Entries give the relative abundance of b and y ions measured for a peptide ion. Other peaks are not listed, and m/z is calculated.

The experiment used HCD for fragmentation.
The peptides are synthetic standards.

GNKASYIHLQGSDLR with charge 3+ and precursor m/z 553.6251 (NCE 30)
  1038.569;20 "y9+"
  925.485;140 "y8+"
  871.442;40 "b8+"
  788.426;240 "y7+"
  744.402;120 "y13++"
  734.383;90 "b7+"
  686.336;180 "b13++"
  680.354;519 "y12++"
  675.342;300 "y6+"
  644.836;310 "y11++"
  621.299;40 "b6+"
  601.320;130 "y10++"
  585.307;20 "b11++"
  556.796;40 "b10++"
  547.283;200 "y5+"
  519.788;70 "y9++"
  492.767;40 "b9++"
  490.262;30 "y4+"
  463.246;200 "y8++"
  458.236;10 "b5+"
  436.225;170 "b8++"
  394.717;10 "y7++"
  371.204;110 "b4+"
  300.167;40 "b3+"
  288.203;999 "y2+"
  175.119;50 "y1+"
  172.072;60 "b2+"

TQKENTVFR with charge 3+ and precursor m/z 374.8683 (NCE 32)
  765.389;240 "y6+"
  702.342;20 "b6+"
  636.346;200 "y5+"
  601.294;30 "b5+"
  522.303;200 "y4+"
  487.251;50 "b4+"
  447.246;90 "y7++"
  421.256;420 "y3+"
  358.208;20 "b3+"
  322.187;999 "y2+"
  230.114;80 "b2+"
  211.132;10 "y3++"
  175.119;539 "y1+"

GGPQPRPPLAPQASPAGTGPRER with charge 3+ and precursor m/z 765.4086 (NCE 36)
  1354.723;83 "b14+"
  1196.653;42 "b12+"
  1098.565;83 "y11+"
  1060.553;83 "b22++"
  1027.528;83 "y10+"
  978.032;83 "y19++"
  971.542;999 "b10+"
  940.496;416 "y9+"
  900.505;208 "b9+"
  851.455;375 "y17++"
  843.443;125 "y8+"
  802.929;83 "y16++"
  772.406;83 "y7+"
  754.402;83 "y15++"
  697.860;83 "y14++"
  662.342;375 "y13++"
  634.349;42 "b13++"
  614.337;42 "y5+"
  598.830;83 "b12++"
  593.315;208 "b6+"
  549.786;83 "y11++"
  534.801;83 "b11++"
  514.268;208 "y10++"
  486.275;125 "b10++"
  470.752;458 "y9++"
  450.756;42 "b9++"
  394.214;42 "b8++"
  340.162;42 "b4+"
  307.672;83 "y5++"
  304.162;83 "y2+"
  212.103;83 "b3+"
  175.119;291 "y1+"

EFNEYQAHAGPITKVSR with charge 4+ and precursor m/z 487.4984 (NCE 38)
  1136.653;50 "y11+"
  1065.616;80 "y10+"
  928.557;569 "y9+"
  882.363;20 "b7+"
  857.520;709 "y8+"
  800.499;280 "y7+"
  714.391;70 "y13++"
  703.446;180 "y6+"
  632.860;40 "y12++"
  590.362;999 "y5+"
  568.830;190 "y11++"
  533.312;400 "y10++"
  489.314;509 "y4+"
  476.597;10 "y13+++"
  464.782;250 "y9++"
  429.264;210 "y8++"
  422.242;40 "y12+++"
  400.753;140 "y7++"
  379.556;60 "y11+++"
  361.219;779 "y3+"
  355.877;120 "y10+++"
  295.685;90 "y5++"
  277.118;40 "b2+"
  262.151;270 "y2+"
  245.161;60 "y4++"
  181.113;170 "y3++"
  175.119;300 "y1+"

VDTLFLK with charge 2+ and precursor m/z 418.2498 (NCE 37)
  736.424;279 "y6+"
  621.397;264 "y5+"
  520.349;103 "y4+"
  407.265;779 "y3+"
  316.150;44 "b3+"
  260.197;911 "y2+"
  215.103;338 "b2+"
  147.113;999 "y1+"

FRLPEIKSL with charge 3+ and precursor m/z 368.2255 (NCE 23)
  756.440;50 "b6+"
  686.408;50 "y6+"
  643.356;230 "b5+"
  589.356;150 "y5+"
  486.287;100 "b8++"
  478.300;150 "y8++"
  460.313;370 "y4+"
  417.261;999 "b3+"
  347.229;290 "y3+"
  343.708;220 "y6++"
  322.182;110 "b5++"
  304.177;330 "b2+"
  257.660;70 "b4++"
  230.660;40 "y4++"
  219.134;50 "y2+"
  209.134;60 "b3++"
  132.102;40 "y1+"

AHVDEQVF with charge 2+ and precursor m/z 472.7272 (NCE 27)
  779.368;480 "b7+"
  680.300;999 "b6+"
  552.241;130 "b5+"
  423.199;50 "b4+"
  340.654;130 "b6++"
  308.172;80 "b3+"
  265.155;90 "y2+"
  209.103;50 "b2+"
  166.086;609 "y1+"

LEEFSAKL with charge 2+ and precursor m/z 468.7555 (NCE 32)
  823.420;729 "y7+"
  805.409;210 "b7+"
  694.377;949 "y6+"
  565.334;390 "y5+"
  418.266;500 "y4+"
  372.177;160 "b3+"
  331.234;280 "y3+"
  260.197;839 "y2+"
  243.134;999 "b2+"
  132.102;250 "y1+"